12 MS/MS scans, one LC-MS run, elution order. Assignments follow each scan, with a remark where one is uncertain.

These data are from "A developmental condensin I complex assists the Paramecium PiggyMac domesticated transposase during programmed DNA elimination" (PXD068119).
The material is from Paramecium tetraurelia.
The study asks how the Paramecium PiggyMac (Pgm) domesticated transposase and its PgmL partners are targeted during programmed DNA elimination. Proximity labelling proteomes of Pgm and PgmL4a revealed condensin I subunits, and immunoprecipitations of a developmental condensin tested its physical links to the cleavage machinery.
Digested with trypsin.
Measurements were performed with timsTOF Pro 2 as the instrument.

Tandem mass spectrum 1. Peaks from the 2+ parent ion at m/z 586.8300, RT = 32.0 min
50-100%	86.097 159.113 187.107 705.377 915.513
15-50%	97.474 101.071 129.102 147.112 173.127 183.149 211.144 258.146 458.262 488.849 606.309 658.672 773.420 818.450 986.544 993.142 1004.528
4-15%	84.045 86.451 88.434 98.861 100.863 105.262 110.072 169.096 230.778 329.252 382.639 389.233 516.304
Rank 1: SVAPIVAASTEK (0.99)
Formula: C51H89N13O18
Explained intensity: 69%
Termini: one end was not made by the enzyme
Order taken from the database: S1-V2, A7-E11
Marked peaks: 147.11 y1, 606.31 y6, 705.38 y7, 818.45 y8, 915.51 y9, 458.26 y9^2, 986.54 y10, 187.11 b2, 258.15 b3, 129.10 y1-H2O, 169.10 b2-H2O, 159.11 a2, 183.15 PI-CO internal, 211.14 PI internal, 84.05 imm(E-H2O), 86.10 imm(L/I)

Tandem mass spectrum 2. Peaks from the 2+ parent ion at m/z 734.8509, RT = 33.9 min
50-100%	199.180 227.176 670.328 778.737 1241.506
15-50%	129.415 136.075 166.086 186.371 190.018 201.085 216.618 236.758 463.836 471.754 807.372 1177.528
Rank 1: LIAESM(ox)AGFNNER as its M+1 isotope (0.35)
Marked peaks: 807.37 y7, 1241.51 y11, 227.18 b2, 1177.53 y11-CH4SO, 199.18 a2

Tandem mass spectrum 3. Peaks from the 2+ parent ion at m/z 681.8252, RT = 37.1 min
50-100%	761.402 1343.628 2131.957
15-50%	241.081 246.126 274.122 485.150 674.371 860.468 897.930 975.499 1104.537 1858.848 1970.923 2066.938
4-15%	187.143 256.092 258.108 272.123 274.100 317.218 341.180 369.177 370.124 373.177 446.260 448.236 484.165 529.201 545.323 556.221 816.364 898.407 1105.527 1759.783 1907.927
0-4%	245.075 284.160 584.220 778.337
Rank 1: QEEDVSEVEGLK as its M+1 isotope (0.99)
Formula: C56H92N14O25
Explained intensity: 38%
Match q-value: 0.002
Order taken from the database: Q1-E2, G10-K12
Marked peaks: 317.22 y3, 446.26 y4, 545.32 y5, 674.37 y6, 761.40 y7, 860.47 y8, 975.50 y9, 1104.54 y10, 258.11 b2, 241.08 b2-NH3, 370.12 b3-NH3, 484.17 b4-H2O, 485.15 b4-NH3, 584.22 b5-NH3

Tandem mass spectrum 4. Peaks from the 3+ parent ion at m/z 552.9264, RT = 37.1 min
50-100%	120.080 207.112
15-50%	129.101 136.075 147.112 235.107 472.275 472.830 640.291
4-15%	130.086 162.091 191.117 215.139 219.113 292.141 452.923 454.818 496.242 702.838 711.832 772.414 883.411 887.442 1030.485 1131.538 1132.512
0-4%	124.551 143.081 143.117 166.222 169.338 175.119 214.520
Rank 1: SFPGHTFGSVSGGYEK (0.90)
Formula: C75H105N19O24
Explained intensity: 68%
Source protein: Jacalin-type lectin domain-containing protein (GSPATT00014475001, A0D912)
Termini: one end was not made by the enzyme
Order taken from the database: S1-F2, P3-H5, G8-V10, S11-G12, G13-E15
Marked peaks: 147.11 y1, 496.24 y4, 640.29 y6, 883.41 y9, 1030.49 y10, 1131.54 y11, 711.83 y14^2, 235.11 b2, 129.10 y1-H2O, 130.09 y1-NH3, 702.84 y14-H2O^2, 207.11 a2, 292.14 PGH internal, 120.08 imm(F), 136.08 imm(Y)

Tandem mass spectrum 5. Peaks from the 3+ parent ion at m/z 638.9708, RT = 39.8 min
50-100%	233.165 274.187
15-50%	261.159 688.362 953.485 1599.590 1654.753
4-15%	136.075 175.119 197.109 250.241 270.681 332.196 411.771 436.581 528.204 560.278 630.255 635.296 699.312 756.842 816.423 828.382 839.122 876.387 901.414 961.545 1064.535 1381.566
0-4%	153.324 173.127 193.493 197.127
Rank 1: LFAADDGSNAHQGELDVR (0.99)
Formula: C80H123N25O30
Explained intensity: 69%
Source protein: Chromosome undetermined scaffold_20, whole genome shotgun sequence (KdB2, Q3SD85)
Termini: one end was not made by the enzyme
Order taken from the database: D6-A10, G13-D16
Marked peaks: 175.12 y1, 274.19 y2, 688.36 y6, 816.42 y7, 953.49 y8, 699.31 y13^2, 756.84 y14^2, 1654.75 y16, 901.41 y17^2, 261.16 b2, 332.20 b3, 233.17 a2

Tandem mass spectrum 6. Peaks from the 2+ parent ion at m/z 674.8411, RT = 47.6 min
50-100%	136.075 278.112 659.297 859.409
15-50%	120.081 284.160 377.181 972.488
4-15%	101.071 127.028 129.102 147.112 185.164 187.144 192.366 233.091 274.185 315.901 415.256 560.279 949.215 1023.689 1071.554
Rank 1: YNVISLPD(cam)NEK (0.40) or YNVISLPDNE(cam)K (0.35)
Localization is not certain.
Marked peaks for the first candidate: 147.11 y1, 659.30 y5, 859.41 y7, 972.49 y8, 1071.55 y9, 278.11 b2, 377.18 b3, 129.10 y1-H2O, 560.28 b5-NH3, 136.08 imm(Y)

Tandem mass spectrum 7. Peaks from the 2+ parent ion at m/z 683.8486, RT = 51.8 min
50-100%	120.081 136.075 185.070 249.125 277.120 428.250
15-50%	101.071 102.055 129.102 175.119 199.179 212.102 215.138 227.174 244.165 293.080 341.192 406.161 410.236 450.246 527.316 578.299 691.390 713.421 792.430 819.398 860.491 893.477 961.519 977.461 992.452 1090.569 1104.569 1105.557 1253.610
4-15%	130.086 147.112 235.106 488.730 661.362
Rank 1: IM(diox)ETFSVVPSPK (0.90)
Formula: C61H99N13O20S
Explained intensity: 54%
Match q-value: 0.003
Order taken from the database: S6-V7, P9-S10
Marked peaks: 147.11 y1, 244.17 y2, 428.25 y4, 527.32 y5, 713.42 y7, 860.49 y8, 961.52 y9, 1090.57 y10, 1253.61 y11, 277.12 b2, 406.16 b3, 129.10 y1-H2O, 130.09 y1-NH3, 410.24 y4-H2O, 249.13 a2, 235.11 FS internal, 293.08 M(diox)E internal, 102.06 imm(E), 120.08 imm(F)

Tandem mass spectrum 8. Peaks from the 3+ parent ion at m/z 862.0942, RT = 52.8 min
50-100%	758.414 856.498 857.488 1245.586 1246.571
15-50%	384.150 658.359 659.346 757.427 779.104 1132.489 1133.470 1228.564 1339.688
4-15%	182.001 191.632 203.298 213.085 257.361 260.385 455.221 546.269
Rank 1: ESAANNRPYELPDGNVVVIQNQ(deam)R (0.25) or ESAANNRPYELPDGNVVVIQN(deam)QR (0.20) or ESAANNRPYELPDGNVVVIQ(deam)NQR (0.20) or ESAANNRPYELPDGN(deam)VVVIQNQR (0.15)
Localization is not certain.
Marked peaks for the first candidate: 546.27 y4, 659.35 y5, 758.41 y6, 857.49 y7, 1339.69 y12, 1132.49 b10, 1245.59 b11, 1228.56 b11-NH3, 213.09 PD internal, 384.15 PDGN internal

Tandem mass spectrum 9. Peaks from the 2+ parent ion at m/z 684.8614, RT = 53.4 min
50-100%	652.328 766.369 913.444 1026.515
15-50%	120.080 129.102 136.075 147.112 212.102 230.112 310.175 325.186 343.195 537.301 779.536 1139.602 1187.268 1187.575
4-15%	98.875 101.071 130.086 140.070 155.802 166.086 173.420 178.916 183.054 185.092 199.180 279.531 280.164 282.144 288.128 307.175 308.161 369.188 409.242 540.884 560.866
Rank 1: QTIIFNN(deam)GAVYK (0.99)
Formula: C63H97N15O19
Explained intensity: 72%
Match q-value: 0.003
Source protein: Altered inheritance of mitochondria protein 24, mitochondrial (GSPATT00029329001, A0BJI4)
Order taken from the database: Q1-T2, G8-A9
Marked peaks: 147.11 y1, 310.18 y2, 409.24 y3, 537.30 y5, 652.33 y6, 766.37 y7, 913.44 y8, 1026.52 y9, 1139.60 y10, 230.11 b2, 343.20 b3, 129.10 y1-H2O, 130.09 y1-NH3, 212.10 b2-H2O, 325.19 b3-H2O, 101.07 a1, 120.08 imm(F), 136.08 imm(Y)

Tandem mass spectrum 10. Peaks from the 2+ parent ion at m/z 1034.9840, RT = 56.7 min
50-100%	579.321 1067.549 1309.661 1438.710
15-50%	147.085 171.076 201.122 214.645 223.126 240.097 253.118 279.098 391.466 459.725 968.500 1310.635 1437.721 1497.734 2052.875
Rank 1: TVLQHPEYVNQQYDTSF (0.90)
Formula: C93H133N23O31
Explained intensity: 52%
Termini: one end was not made by the enzyme
Order taken from the database: T1-V2, L3-H5, P6-Y8, N10-Q11, Y13-T15, S16-F17
Marked peaks: 253.12 y2, 201.12 b2, 579.32 b5, 968.50 b8, 1067.55 b9, 1309.66 b11, 1437.72 b12, 279.10 YD internal

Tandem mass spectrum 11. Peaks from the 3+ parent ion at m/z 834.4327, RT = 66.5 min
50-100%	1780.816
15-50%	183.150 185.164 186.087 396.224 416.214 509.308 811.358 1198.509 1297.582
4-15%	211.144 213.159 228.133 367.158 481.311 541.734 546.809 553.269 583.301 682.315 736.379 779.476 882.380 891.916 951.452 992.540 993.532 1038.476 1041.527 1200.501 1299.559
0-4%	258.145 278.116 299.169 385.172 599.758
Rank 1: VLPIGQIPEGTVVC(cam)NLEEHPGDK (0.90)
Formula: C109H177N29O36S
Explained intensity: 83%
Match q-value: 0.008
Termini: one end was not made by the enzyme
Order taken from the database: V1-L2, P3-I7, P8-V12, N15-L16, P20-K23
Marked peaks: 416.21 y4, 553.27 y5, 682.32 y6, 811.36 y7, 1038.48 y9, 1198.51 y10, 599.76 y10^2, 1297.58 y11, 1780.82 y16, 213.16 b2, 185.16 a2, 183.15 LP-CO internal, 186.09 GQ internal, 211.14 LP internal, 228.13 NL internal, 258.15 GTV internal, 299.17 IGQ internal, 385.17 PEGT internal, 396.22 PIGQ internal, 509.31 PIGQI internal

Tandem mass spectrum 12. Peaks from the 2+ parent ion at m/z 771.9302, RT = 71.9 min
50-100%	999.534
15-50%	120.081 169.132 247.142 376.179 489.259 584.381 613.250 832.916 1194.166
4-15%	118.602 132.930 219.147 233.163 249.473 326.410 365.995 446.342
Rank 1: FVTPVPSLNVIN(deam)GGK (0.70)
Marked peaks: 376.18 y4, 489.26 y5, 999.53 y10, 247.14 b2, 219.15 a2, 120.08 imm(F)